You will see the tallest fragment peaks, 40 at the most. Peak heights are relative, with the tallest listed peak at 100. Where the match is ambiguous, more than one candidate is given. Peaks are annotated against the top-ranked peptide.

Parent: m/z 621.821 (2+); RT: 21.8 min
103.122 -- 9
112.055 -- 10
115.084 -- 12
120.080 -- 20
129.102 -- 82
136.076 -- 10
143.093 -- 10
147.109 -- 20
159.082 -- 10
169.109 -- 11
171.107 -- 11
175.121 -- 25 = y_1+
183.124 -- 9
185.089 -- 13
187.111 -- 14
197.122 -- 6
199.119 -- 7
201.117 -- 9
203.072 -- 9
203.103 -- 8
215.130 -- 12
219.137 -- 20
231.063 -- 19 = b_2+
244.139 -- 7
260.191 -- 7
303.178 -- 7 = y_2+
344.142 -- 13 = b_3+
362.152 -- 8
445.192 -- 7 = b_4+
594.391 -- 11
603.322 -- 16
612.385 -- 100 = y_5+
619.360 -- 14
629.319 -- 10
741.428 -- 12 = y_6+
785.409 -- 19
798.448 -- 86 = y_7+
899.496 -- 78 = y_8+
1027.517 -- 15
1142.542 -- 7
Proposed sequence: DDLTGEPLVQR
Match confidence: very strong
Mods: none
Formula: C52H87N15O20
Calculated mass: 1241.6252 Da
Intensity explained: 45%
Bonds covered: 7 of 10
Neutral mass: 1241.627 Da
Order taken from the database: P7-V9

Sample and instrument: Proteolysis was carried out with trypsin.